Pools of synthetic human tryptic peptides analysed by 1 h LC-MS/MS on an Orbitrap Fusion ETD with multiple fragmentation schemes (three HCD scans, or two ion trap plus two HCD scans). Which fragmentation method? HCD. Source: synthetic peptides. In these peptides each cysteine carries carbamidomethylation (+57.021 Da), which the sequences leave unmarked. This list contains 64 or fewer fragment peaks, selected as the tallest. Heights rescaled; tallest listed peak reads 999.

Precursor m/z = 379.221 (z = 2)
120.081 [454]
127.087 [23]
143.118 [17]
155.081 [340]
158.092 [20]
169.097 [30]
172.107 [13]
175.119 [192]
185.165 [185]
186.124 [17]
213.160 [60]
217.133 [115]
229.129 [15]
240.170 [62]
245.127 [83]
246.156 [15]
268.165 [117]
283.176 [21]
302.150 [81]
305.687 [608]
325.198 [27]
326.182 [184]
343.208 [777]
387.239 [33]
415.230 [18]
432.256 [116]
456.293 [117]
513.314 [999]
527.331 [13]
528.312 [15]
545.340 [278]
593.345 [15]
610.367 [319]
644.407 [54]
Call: FPGIPAR (99%)
Modified residues: none
Backbone bonds with an ion: 6 of 6
Order not shown by the fragments: none
Fragment matches:
mz,ion
120.081,immonium F
127.087,int PG-CO
155.081,int PG
158.092,y1-NH3
169.097,int PA
175.119,y1
217.133,a2
229.129,y2-NH3
245.127,b2
246.156,y2
268.165,int PGI
302.150,b3
305.687,y6 2+
325.198,y3-H2O
326.182,y3-NH3
343.208,y3
387.239,a4
415.230,b4
456.293,y4
513.314,y5
593.345,y6-NH3
610.367,y6